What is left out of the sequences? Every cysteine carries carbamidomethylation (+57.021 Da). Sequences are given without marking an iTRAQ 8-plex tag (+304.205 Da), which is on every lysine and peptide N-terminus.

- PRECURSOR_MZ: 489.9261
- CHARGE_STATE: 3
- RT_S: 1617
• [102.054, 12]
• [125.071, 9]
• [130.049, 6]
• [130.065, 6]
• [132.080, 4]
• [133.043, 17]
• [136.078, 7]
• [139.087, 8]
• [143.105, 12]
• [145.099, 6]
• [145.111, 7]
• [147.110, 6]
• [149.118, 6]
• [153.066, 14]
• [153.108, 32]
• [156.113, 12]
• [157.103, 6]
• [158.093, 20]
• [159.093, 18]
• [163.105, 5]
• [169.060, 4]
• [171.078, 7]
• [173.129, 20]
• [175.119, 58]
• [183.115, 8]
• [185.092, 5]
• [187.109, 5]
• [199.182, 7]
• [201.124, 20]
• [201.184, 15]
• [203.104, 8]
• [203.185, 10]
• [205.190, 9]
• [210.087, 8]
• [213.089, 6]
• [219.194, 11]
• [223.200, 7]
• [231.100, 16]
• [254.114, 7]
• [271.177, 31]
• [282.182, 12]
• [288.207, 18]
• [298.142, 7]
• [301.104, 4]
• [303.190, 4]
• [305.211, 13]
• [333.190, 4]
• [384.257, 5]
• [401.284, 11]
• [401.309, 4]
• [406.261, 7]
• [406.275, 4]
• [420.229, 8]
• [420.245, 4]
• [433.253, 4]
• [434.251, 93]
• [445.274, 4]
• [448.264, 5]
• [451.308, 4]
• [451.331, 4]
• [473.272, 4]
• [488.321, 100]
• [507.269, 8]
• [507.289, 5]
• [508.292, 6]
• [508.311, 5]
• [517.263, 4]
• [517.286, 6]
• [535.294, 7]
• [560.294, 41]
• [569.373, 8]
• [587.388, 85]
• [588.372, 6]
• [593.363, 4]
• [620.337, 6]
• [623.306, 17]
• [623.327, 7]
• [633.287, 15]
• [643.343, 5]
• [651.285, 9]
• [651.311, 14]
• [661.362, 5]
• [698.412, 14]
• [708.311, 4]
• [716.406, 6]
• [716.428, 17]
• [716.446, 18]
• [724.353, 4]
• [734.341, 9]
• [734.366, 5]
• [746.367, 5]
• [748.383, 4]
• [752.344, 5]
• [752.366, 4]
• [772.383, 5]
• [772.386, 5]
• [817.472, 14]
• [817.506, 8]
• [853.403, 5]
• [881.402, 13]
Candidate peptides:
1. EGCTEVSLLR (confidence 0.99)
Modified residues: only the fixed ones
Molecular formula: C54[13C]7H106N17[15N]O21S
Calculated mass: 1466.7706 Da
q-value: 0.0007
Protein match: Uncharacterized protein (HNRNPUL2, A0ABI7YLJ9)
Organism: Felis catus
Peaks accounted for: {"488.321": "y4", "434.251": "b1", "587.388": "y5", "175.119": "y1", "271.177": "y2-NH3", "173.129": "internal SL-CO", "158.093": "y1-NH3", "201.124": "internal SL", "288.207": "y2", "133.043": "immonium C(cam)", "716.428": "y6", "623.306": "a3", "231.100": "internal TE", "633.287": "b3-H2O", "651.311": "b3", "698.412": "y6-H2O", "817.472": "y7", "305.211": "whole tag", "881.402": "b5", "102.054": "immonium E", "401.284": "y3", "734.341": "b4-H2O", "203.104": "internal TE-CO", "569.373": "y5-H2O", "183.115": "internal SL-H2O", "406.261": "a1", "213.089": "internal TE-H2O", "752.344": "b4", "187.109": "internal VS", "384.257": "y3-NH3", "853.403": "a5", "473.272": "b2-H2O"}

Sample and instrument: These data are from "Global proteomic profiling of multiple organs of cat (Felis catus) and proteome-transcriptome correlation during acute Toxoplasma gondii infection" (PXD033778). The biological material was derived from Felis catus. The sample: time: 7 days post-infection. The digesting enzyme was trypsin. Recorded on TripleTOF 5600.